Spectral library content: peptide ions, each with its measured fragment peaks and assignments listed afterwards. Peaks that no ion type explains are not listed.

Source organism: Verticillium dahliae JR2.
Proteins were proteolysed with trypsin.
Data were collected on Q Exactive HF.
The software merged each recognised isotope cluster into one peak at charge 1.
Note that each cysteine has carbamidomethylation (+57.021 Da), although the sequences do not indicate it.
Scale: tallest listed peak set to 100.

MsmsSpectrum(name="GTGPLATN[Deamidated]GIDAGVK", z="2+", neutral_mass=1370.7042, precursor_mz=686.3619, moz=[127.087, 129.102, 130.087, 141.066, 147.113, 155.082, 159.077, 183.149, 198.088, 211.144, 268.166, 282.181, 303.203, 339.203, 374.240, 408.224, 479.262, 489.268, 578.815, 598.318, 659.371, 774.401, 875.447, 928.475, 946.484, 1059.570, 1138.618, 1156.633, 1213.650], y=[13, 14, 5, 6, 13, 29, 5, 25, 11, 14, 20, 6, 14, 9, 34, 13, 20, 17, 12, 4, 32, 34, 100, 15, 77, 19, 6, 4, 5], ion=["GP-28 internal", "y1-18", "y1-17", "b2-18", "y1", "GP internal", "b2", "PL-28 internal", "b3-18", "PL internal", "GPL internal", "PLA internal", "y3", "GPLA internal", "y4", "b5-18", "b6-18", "y5", "y12^2", "b7", "y7", "y8", "y9", "y10-18", "y10", "y11", "y12-18", "y12", "y13"])
Confidence in the match: almost certain, 99%